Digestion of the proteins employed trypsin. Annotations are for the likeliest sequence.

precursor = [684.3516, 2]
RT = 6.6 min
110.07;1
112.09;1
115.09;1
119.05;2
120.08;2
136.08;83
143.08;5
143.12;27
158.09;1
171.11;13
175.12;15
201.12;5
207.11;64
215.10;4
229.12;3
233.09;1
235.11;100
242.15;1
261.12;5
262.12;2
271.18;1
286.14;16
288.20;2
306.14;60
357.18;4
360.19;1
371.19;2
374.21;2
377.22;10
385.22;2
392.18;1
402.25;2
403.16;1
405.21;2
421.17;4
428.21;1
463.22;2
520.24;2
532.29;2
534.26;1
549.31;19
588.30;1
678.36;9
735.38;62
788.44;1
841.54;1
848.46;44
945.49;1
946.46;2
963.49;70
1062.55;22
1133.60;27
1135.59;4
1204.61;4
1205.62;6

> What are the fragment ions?
imm R-NH3	112.09
AA-CO internal	115.09
imm F	120.08
imm Y	136.08
AA internal	143.08
AV-CO internal	143.12
y1-NH3	158.09
AV internal	171.11
y1	175.12
DL-CO internal	201.12
a2	207.11
VD internal	215.10
DL internal	229.12
b2	235.11
AAV internal	242.15
FN internal	262.12
y2-NH3	271.18
AVD internal	286.14
y2	288.20
b3	306.14
AAVD internal	357.18
a4	377.22
y3-NH3	385.22
y3	402.25
b4	405.21
b5	520.24
y4-NH3	532.29
y4	549.31
y5	678.36
y6	735.38
y7	848.46
y8-H2O	945.49
y8-NH3	946.46
y8	963.49
y9	1062.55
y10	1133.60

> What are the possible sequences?
1) YAAVDLGEFNIR (firm, 99%)